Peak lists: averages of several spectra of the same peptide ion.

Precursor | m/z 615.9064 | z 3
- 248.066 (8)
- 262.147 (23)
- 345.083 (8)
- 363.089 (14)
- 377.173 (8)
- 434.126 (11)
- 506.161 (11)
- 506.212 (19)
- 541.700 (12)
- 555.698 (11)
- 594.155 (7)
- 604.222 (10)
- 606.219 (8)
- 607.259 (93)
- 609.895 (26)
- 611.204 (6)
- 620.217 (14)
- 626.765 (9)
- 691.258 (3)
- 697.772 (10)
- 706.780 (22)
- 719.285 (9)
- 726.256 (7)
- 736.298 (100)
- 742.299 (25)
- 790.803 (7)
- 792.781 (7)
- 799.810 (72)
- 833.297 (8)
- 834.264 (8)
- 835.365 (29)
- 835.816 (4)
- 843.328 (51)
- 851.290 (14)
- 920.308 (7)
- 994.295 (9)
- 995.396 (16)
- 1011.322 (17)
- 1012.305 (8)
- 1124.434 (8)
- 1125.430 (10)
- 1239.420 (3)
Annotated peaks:
736.298: y6
607.259: y5
799.810: y13++
843.328: y14++
835.365: y7
609.895: precursor-H2O+++
742.299: y12++
262.147: y2
706.780: y11++
506.212: y4
1011.322: b8
995.396: y8
851.290: b7
620.217: b10++
363.089: b3
555.698: b9++
506.161: b8++
434.126: b4
697.772: y11-H2O++
1125.430: y9 13C
626.765: y10++
994.295: b8-NH3
1124.434: y9
345.083: b3-H2O
377.173: y3
248.066: b2
834.264: b7-NH3
790.803: y13-H2O++
726.256: b12-H2O++
594.155: b5
611.204: b10-H2O++
1239.420: b10
Hits:
1) C(cam)SDAC(cam)KEC(cam)VETEDSR, probability 99%
Mods: carbamidomethylation on C1, carbamidomethylation on C5 and carbamidomethylation on C8; Monoisotopic mass: 1844.6975 Da; Residues the ladder does not order: S14-R15

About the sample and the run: The sample is from Zea mays. The peptide ions were fragmented by CID.